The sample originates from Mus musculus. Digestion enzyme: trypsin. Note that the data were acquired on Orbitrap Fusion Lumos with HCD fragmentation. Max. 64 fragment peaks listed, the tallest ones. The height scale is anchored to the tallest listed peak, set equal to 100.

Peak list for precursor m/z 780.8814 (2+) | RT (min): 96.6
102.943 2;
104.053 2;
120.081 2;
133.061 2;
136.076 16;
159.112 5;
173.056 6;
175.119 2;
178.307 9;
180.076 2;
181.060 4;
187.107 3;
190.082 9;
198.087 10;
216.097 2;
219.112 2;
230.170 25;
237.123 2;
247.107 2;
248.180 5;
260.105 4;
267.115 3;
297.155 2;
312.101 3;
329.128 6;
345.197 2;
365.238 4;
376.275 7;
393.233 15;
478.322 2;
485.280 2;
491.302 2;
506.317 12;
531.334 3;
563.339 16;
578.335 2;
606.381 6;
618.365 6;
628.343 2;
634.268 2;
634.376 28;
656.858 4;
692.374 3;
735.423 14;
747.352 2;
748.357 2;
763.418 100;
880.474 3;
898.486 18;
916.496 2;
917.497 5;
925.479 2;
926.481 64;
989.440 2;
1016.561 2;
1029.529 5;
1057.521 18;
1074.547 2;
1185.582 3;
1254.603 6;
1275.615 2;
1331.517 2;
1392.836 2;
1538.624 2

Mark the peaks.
[(104.053, "immonium M"), (133.061, "y1"), (136.076, "immonium Y"), (159.112, "int(SV-CO)"), (173.056, "y2-NH3"), (187.107, "int(SV)"), (190.082, "y2"), (198.087, "int(QS-H2O)"), (216.097, "int(QS)"), (230.170, "cleaved tag"), (260.105, "int(MQ)"), (365.238, "a1"), (393.233, "b1"), (478.322, "a2"), (506.317, "b2"), (563.339, "b3"), (606.381, "a4"), (634.376, "b4"), (735.423, "a5"), (763.418, "b5"), (898.486, "a6"), (926.481, "b6"), (1029.529, "a7"), (1057.521, "b7"), (1185.582, "b8"), (1254.603, "b9-H2O")]

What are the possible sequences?
[+229.1629]-YLGAEYMQSVGN
How sure: 99%

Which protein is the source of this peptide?
Serotransferrin (Tf, Q921I1), residues 668 to 679.

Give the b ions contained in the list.
b1, b2, b3, b4, b5, b6, b7 and b8.

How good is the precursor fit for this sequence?
-0.7 ppm, based on a calculated m/z of 780.8819.

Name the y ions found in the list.
y1 and y2.